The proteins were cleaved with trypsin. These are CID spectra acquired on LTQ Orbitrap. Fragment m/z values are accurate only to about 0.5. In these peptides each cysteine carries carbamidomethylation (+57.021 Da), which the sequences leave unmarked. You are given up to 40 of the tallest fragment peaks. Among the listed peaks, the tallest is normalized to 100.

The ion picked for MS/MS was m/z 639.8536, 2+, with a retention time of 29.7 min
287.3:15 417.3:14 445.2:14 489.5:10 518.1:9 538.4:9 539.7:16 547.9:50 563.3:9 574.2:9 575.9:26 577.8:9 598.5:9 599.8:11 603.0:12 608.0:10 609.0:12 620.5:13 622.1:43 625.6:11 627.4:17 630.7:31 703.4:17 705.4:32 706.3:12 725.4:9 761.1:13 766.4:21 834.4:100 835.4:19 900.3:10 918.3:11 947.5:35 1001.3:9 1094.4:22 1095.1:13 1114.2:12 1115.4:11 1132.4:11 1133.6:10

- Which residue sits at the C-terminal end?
  Lysine, i.e. K.

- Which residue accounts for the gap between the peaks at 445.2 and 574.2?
  Spacing 129.0 -> glutamate (E), residue mass 129.0.

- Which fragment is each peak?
  445.2 is b4 | 489.5 is y4 | 547.9 is y9++ | 574.2 is b5 | 630.7 is precursor-H2O++ | 703.4 is b6 | 705.4 is y6 | 706.3 is y6 isotope | 834.4 is y7 | 835.4 is y7 isotope | 900.3 is b8-H2O | 918.3 is b8 | 947.5 is y8 | 1094.4 is y9 | 1132.4 is b10

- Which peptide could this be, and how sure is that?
  IAFIEESQTIK
Assignment confidence: almost certain, 99%

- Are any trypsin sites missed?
  There are none.